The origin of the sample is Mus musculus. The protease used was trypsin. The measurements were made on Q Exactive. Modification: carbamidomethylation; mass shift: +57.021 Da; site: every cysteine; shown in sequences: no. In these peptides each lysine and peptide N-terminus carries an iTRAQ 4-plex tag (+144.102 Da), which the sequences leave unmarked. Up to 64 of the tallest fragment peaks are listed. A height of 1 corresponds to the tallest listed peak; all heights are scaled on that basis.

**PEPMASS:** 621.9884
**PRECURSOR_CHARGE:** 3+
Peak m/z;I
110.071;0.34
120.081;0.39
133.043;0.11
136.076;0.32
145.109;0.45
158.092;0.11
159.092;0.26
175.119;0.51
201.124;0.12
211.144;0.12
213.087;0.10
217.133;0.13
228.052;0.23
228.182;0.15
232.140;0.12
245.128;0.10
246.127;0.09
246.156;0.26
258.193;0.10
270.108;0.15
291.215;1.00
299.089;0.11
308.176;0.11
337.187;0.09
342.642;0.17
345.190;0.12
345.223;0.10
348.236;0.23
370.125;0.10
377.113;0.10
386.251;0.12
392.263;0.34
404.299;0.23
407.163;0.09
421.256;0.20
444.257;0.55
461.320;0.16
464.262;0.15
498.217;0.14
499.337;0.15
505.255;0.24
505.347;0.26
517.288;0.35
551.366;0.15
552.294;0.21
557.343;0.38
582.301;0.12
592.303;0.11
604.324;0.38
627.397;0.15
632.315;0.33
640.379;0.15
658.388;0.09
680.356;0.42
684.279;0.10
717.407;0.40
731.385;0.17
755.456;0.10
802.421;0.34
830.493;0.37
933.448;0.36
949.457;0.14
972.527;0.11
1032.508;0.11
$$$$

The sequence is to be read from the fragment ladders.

Precursor: m/z 621.9884; charge: 3+; neutral mass: 1862.943 Da.

y series, read from the C-terminus, beginning at water plus a proton (19.018):
y1 175.119: +156.101 = R
y2 232.140: +57.021 = G
y4 517.288: +285.148 = a gap that fits E + R, or V + W (order open)
y5 632.315: +115.027 = D
y6 731.385: +99.070 = V
y7 802.421: +71.036 = A
y9 972.527: +170.106 = a gap that fits A + V, or G + L/I (order open)
The gap from the last y ion to the whole peptide (MH+) is 891.42, which corresponds to unidentified residues

Reading from the N-terminal end, the b series starts at a proton (1.007):
b1 308.176: +307.169 = Y with the terminal +144.10
b2 421.256: +113.080 = L/I
b3 552.294: +131.038 = M
b4 680.356: +128.062 = Q
b? 949.457: +269.101 = unidentified residues

Given the precursor mass, the b ion at 680.356 and the y ion at 972.527 break bonds that are 212.07 apart: a gap that fits D + P (order open)
Given the precursor mass, the b ion at 949.457 and the y ion at 972.527 break bonds that are 57.03 apart: G
Given the precursor mass, the b ion at 949.457 and the y ion at 802.421 break bonds that are 113.08 apart: L/I

Sequence with mass gaps: YLMQ(212.07 Da)GLAVD(285.148 Da)GR. Leu and Ile weigh the same, so both are written L.

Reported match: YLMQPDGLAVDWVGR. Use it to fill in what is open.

PD accounts for the 212.07 gap (calc. 212.080).
WV accounts for the 285.148 gap (calc. 285.148).
Its calculated mass is 1862.947 Da, and the precursor gives 1862.943.

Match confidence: almost certain, 99%
Fragment annotation:
136.076  imm. Y
145.109  cleaved tag
158.092  y1-NH3
159.092  imm. W
175.119  y1
232.140  y2
270.108  internal-PDG
308.176  b1
421.256  b2
517.288  y4
552.294  b3
632.315  y5
680.356  b4
731.385  y6
802.421  y7
949.457  b7
972.527  y9